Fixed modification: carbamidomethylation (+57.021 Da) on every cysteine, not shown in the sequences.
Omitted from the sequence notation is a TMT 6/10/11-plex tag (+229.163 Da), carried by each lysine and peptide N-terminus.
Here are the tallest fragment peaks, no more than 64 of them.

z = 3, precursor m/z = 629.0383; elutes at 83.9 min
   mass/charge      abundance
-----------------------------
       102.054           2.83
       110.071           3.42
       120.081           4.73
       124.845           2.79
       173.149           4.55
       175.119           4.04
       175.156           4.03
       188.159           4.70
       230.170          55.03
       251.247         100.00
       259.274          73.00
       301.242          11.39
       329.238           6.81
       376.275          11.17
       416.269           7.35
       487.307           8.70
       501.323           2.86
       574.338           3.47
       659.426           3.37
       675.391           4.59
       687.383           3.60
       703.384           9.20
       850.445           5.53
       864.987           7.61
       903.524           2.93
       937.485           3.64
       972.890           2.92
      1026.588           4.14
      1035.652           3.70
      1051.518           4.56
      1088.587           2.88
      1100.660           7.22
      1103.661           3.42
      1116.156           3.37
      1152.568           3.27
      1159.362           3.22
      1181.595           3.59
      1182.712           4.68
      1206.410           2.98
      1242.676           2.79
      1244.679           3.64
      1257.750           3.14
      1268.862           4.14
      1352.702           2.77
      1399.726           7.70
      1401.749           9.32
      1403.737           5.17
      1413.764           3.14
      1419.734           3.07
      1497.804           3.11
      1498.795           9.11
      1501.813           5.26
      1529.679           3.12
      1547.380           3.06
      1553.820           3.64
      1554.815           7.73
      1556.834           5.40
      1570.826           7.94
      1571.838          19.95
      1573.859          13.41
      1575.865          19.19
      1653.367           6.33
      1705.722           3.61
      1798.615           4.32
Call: VSASEFSNTKK, 0.99
PTMs: only the fixed ones | Calculated monoisotopic mass: 1884.0925 Da | Mass error: +0.3 ppm | Share of listed intensity explained: 26% | Cleavages seen: 10 of 10 | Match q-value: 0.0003 | Protein: EF-hand domain-containing protein (MGAL_10B077427, A0A8B6HD32) | Species: Mytilus galloprovincialis | Residues the ladder does not order: none
Identified fragments:
| m/z | ion |
|---|---|
| 230.170 | intact tag |
| 301.242 | a1 |
| 376.275 | y1 |
| 703.384 | b5 |
| 487.307 | b3 |
| 416.269 | b2 |
| 329.238 | b1 |
| 850.445 | b6 |
| 120.081 | immonium F |
| 1182.712 | y6 |
| 1051.518 | b8 |
| 1035.652 | y5 |
| 937.485 | b7 |
| 574.338 | b4 |
| 1152.568 | b9 |
| 102.054 | immonium E |

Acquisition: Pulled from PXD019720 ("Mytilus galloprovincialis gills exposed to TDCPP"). Taxonomy: Mytilus galloprovincialis. Sample details: run type: fraction series; material: gills; mixed conditions: control, solvent control (acetone) and TDCPP 10 µg/L at 7 and 28 days; extract: high pH reversed-phase peptide fraction; fraction: fraction 6. enzyme=trypsin. The instrument used was LTQ Orbitrap Elite.